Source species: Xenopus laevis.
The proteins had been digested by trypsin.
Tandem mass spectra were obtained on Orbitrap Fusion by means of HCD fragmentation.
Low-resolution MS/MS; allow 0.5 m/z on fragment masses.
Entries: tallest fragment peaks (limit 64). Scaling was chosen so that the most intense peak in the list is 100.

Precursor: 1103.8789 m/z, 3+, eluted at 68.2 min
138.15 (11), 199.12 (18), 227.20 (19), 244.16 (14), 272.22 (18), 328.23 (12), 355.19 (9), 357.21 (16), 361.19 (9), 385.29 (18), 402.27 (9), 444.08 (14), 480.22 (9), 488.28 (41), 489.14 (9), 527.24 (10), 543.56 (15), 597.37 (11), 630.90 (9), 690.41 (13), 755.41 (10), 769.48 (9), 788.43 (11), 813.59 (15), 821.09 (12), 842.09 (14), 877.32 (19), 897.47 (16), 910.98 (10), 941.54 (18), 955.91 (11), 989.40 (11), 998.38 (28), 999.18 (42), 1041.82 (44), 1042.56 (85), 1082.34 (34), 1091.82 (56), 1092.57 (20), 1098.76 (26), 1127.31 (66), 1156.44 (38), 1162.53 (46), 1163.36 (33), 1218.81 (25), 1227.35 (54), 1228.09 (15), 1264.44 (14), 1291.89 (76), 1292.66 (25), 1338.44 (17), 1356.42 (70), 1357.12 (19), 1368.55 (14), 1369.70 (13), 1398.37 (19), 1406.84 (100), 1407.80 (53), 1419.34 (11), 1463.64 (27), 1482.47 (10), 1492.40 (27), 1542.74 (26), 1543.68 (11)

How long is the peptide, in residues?
The peptide has 33 residues.

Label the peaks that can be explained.
m/z 199.12: a2
m/z 227.20: b2
m/z 328.23: b3
m/z 385.29: b4
m/z 480.22: b5-H2O
m/z 488.28: y5
m/z 489.14: y5 13C
m/z 543.56: y11(2+)
m/z 788.43: y8
m/z 877.32: y17(2+)
m/z 941.54: y18(2+)
m/z 998.38: y20(2+)
m/z 1041.82: y21(2+)
m/z 1091.82: y22(2+)
m/z 1127.31: y23(2+)
m/z 1156.44: y12
m/z 1162.53: y24(2+)
m/z 1227.35: y25(2+)
m/z 1291.89: y26(2+)
m/z 1356.42: y27(2+)
m/z 1368.55: y14
m/z 1369.70: y14 13C
m/z 1406.84: y28(2+)
m/z 1463.64: y29(2+)

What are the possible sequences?
LLTGLTEEEAAVSGGEIRDPDAPSIGQDGGQAR
ID confidence: confident, 99%